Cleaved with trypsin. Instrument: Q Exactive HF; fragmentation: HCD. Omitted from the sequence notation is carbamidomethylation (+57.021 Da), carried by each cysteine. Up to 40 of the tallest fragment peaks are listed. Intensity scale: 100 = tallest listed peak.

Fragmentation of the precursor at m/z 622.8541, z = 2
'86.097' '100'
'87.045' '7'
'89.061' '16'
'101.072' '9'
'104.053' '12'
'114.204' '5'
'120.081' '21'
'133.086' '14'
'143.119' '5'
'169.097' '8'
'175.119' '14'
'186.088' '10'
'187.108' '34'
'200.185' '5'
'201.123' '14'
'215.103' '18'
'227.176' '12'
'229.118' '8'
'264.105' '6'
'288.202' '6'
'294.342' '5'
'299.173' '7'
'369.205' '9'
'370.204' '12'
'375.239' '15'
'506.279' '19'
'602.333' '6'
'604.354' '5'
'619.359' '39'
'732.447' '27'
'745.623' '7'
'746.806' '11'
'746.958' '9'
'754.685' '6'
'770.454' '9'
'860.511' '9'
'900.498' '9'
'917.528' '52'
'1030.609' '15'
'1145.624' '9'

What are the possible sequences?
VDIGQILMSIR
Match confidence: 99%

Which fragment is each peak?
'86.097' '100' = imm L/I
'87.045' '7' = ?
'89.061' '16' = ?
'101.072' '9' = imm Q
'104.053' '12' = imm M
'114.204' '5' = ?
'120.081' '21' = ?
'133.086' '14' = ?
'143.119' '5' = ?
'169.097' '8' = ?
'175.119' '14' = y1
'186.088' '10' = internal-GQ
'187.108' '34' = a2
'200.185' '5' = ?
'201.123' '14' = internal-SI
'215.103' '18' = b2
'227.176' '12' = internal-IL
'229.118' '8' = internal-DI
'264.105' '6' = ?
'288.202' '6' = y2
'294.342' '5' = ?
'299.173' '7' = internal-IGQ
'369.205' '9' = ?
'370.204' '12' = ?
'375.239' '15' = y3
'506.279' '19' = y4
'602.333' '6' = y5-NH3
'604.354' '5' = ?
'619.359' '39' = y5
'732.447' '27' = y6
'745.623' '7' = ?
'746.806' '11' = ?
'746.958' '9' = ?
'754.685' '6' = ?
'770.454' '9' = ?
'860.511' '9' = y7
'900.498' '9' = y8-NH3
'917.528' '52' = y8
'1030.609' '15' = y9
'1145.624' '9' = y10

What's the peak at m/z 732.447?
What appears at m/z 732.447 is y6, namely the last 6 residues (ILMSIR), charge 1+.